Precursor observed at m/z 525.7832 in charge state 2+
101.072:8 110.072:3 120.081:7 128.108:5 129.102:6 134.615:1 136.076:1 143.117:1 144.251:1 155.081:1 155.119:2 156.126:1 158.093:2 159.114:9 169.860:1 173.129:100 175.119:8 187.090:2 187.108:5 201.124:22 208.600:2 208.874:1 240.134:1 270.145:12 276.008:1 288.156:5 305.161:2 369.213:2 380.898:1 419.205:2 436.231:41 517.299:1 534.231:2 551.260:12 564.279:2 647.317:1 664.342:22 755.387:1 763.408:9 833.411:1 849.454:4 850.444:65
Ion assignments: 175.119 is y1 +R, 436.231 is y4 +GGF, 551.260 is y5 +N[Deamidated], 664.342 is y6 +L, 763.408 is y7 +V, 850.444 is y8 +S, 201.124 is b2 +TV, 288.156 is b3 +S, 158.093 is y1-NH3, 305.161 is y2-NH3, 419.205 is y4-NH3, 534.231 is y5-NH3, 647.317 is y6-NH3, 833.411 is y8-NH3, 270.145 is b3-H2O, 369.213 is b4-H2O, 173.129 is a2, 159.114 is int. VS-CO, 187.108 is int. VS, 120.081 is imm F
Putative peptide: TVSVLN[Deamidated]GGFR
Confidence: secure
Modifications: deamidation on N6
Chemical formula: C46H75N13O15
Calculated mass: 1049.5506 Da
Precursor mass error: +1.2 ppm
Explained intensity: 86%
Bonds covered: 6 of 9
Protein: Thiosulfate sulfurtransferase (TST, Q16762)
Protein's organism: Homo sapiens
Residues whose order the peaks leave open: T1-V2, G7-F9

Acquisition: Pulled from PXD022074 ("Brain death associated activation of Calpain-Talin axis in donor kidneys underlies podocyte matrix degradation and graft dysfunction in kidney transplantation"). The analysed material came from Homo sapiens. Experimental condition: run type: fraction series; material: kidney cortex biopsy, pooled; fraction: gel slice 17. The peptides come from proteins digested with trypsin. Spectra from Q Exactive HF.